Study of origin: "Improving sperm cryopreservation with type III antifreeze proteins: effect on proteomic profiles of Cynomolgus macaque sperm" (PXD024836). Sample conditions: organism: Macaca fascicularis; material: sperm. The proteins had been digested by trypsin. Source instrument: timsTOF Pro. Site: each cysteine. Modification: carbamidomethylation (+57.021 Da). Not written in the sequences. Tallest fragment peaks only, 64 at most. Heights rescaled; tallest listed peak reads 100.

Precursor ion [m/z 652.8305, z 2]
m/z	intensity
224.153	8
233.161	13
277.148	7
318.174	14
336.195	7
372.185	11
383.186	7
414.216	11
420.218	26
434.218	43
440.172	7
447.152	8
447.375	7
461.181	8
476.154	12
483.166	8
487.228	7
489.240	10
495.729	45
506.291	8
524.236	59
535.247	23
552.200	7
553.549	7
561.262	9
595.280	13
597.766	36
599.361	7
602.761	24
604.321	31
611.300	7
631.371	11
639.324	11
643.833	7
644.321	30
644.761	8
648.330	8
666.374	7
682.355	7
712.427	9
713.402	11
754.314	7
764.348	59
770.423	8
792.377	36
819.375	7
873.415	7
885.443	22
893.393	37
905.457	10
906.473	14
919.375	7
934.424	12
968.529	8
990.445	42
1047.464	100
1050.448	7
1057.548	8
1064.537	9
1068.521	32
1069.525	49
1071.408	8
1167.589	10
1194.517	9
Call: HVYLSGIN(deam)SWK - 99%
Formula: C61H89N15O17
Mass error: -7.4 ppm
Matched intensity: 24%
Bond coverage: 7 of 10
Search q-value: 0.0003
Order not shown by the fragments: S5-G6, S9-K11
Annotated peaks:
224.153	8	?
233.161	13	?
277.148	7	?
318.174	14	?
336.195	7	?
372.185	11	?
383.186	7	?
414.216	11	?
420.218	26	y(3)
434.218	43	b(8)-H2O(2+)
440.172	7	?
447.152	8	?
447.375	7	?
461.181	8	?
476.154	12	?
483.166	8	?
487.228	7	?
489.240	10	?
495.729	45	?
506.291	8	?
524.236	59	?
535.247	23	y(4)
552.200	7	?
553.549	7	?
561.262	9	?
595.280	13	?
597.766	36	?
599.361	7	?
602.761	24	?
604.321	31	?
611.300	7	?
631.371	11	?
639.324	11	b(6)-H2O
643.833	7	precursor-H2O(2+)
644.321	30	precursor-NH3(2+)
644.761	8	?
648.330	8	y(5)
666.374	7	?
682.355	7	?
712.427	9	?
713.402	11	?
754.314	7	?
764.348	59	?
770.423	8	b(7)
792.377	36	y(7)
819.375	7	?
873.415	7	?
885.443	22	b(8)
893.393	37	?
905.457	10	y(8)
906.473	14	?
919.375	7	?
934.424	12	?
968.529	8	?
990.445	42	?
1047.464	100	?
1050.448	7	?
1057.548	8	?
1064.537	9	?
1068.521	32	y(9)
1069.525	49	?
1071.408	8	?
1167.589	10	y(10)
1194.517	9	?